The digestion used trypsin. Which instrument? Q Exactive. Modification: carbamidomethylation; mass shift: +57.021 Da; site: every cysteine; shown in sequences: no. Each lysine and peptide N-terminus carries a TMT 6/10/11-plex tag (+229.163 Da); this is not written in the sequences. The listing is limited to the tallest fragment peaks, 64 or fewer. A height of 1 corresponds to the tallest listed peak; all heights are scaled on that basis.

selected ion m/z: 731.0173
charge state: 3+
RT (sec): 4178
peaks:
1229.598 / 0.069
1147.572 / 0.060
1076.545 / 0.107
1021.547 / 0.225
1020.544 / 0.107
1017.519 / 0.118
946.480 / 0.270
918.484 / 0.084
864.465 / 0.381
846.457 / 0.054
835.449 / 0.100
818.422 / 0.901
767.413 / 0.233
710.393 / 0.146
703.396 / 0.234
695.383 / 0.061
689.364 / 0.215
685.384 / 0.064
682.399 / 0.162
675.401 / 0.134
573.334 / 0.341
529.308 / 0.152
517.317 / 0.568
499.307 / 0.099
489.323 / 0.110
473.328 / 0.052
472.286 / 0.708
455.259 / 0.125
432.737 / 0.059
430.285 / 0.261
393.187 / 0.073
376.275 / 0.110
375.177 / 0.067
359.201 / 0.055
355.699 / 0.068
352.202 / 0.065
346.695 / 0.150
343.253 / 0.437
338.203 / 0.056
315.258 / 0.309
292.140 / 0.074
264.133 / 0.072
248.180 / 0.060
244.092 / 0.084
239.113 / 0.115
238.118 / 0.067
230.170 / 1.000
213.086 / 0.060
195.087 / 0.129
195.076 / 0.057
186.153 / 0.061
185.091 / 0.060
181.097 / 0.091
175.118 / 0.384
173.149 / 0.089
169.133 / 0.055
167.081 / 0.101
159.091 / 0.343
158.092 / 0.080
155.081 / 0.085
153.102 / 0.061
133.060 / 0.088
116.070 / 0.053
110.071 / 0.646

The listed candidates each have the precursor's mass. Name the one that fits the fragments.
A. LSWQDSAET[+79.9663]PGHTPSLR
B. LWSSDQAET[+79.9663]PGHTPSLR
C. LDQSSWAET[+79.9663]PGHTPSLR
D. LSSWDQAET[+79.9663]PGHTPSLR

D, LSSWDQAET[+79.9663]PGHTPSLR. The matched b and y ions number 12 for A, 13 for B, 11 for C and 15 for D.

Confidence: 99%
Ions assigned: 230.170 (tag ion); 818.422 (b5); 472.286 (y4); 110.071 (imm H); 517.317 (b3); 343.253 (b1); 175.118 (y1); 864.465 (y8); 159.091 (imm W); 573.334 (y5); 315.258 (a1); 946.480 (b6); 430.285 (b2); 703.396 (b4); 767.413 (y7); 346.695 (y6-H2O(2+)); 710.393 (y6); 675.401 (a4); 195.087 (internal GH); 455.259 (y4-NH3); 1017.519 (b7); 239.113 (internal HT); 489.323 (a3); 1076.545 (y10-H3PO4); 167.081 (internal PS-H2O); 499.307 (b3-H2O); 155.081 (internal PG); 244.092 (internal DQ); 918.484 (a6); 158.092 (y1-NH3); 292.140 (internal PGH); 393.187 (internal PGHT); 1229.598 (b9-H3PO4); 355.699 (y6(2+)); 685.384 (b4-H2O); 1147.572 (y11-H3PO4); 185.091 (internal PS); 432.737 (y8(2+)); 846.457 (y8-H2O)